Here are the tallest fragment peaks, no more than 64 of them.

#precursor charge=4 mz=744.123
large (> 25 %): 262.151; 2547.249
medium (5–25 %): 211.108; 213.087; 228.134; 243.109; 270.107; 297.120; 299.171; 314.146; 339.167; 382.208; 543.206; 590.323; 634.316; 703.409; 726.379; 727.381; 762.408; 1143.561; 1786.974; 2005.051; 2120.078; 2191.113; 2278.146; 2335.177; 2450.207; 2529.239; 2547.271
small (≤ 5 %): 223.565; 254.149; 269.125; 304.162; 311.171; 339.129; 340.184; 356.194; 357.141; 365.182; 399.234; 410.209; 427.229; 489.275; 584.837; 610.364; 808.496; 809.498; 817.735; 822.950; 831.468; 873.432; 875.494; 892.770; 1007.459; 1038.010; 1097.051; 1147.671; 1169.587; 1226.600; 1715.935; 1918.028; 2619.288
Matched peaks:
ion	m/z
y2	262.151
y6	634.316
y7	762.408
y8	875.494
y15(2+)	822.950
y16	1715.935
y17	1786.974
y18	1918.028
y19	2005.051
y20	2120.078
y21	2191.113
y22	2278.146
y23	2335.177
y24	2450.207
y25	2547.249
y26(3+)	873.432
b2	228.134
b3	299.171
b4	356.194
b5	427.229
y25-H2O	2529.239
b2-NH3	211.108
b4-NH3	339.167
a5	399.234
int. PD	213.087
int. NAG	243.109
int. PDG	270.107
int. NAGA	314.146
int. PDGS	357.141
int. PDGSAD	543.206
Interpretation: LNAGAPDGSADSMAALRSGLNELKSAVDSR
Conf.: very high
Close rivals: none
Calculated monoisotopic mass: 2972.4622 Da | Explained intensity: 73% | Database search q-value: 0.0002 | Protein: Uncharacterized protein (NVIE_014250, A0A060HK41) | Residues: 217-246 | Observed mass: 2972.463 Da | Residues whose order the peaks leave open: L1-N2, L16-E22, S25-D28, S29-R30

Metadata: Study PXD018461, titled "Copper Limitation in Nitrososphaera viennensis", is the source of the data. The specimen is from Nitrososphaera viennensis EN76. Sample conditions: strain: EN76; material: cells; treatment: copper limitation (TETA chelator); time: 13 days; extract: TRIzol protein extract. The protease used was trypsin. Acquisition instrument: Q Exactive Plus. Note that fragments of known charge are reported as if singly charged.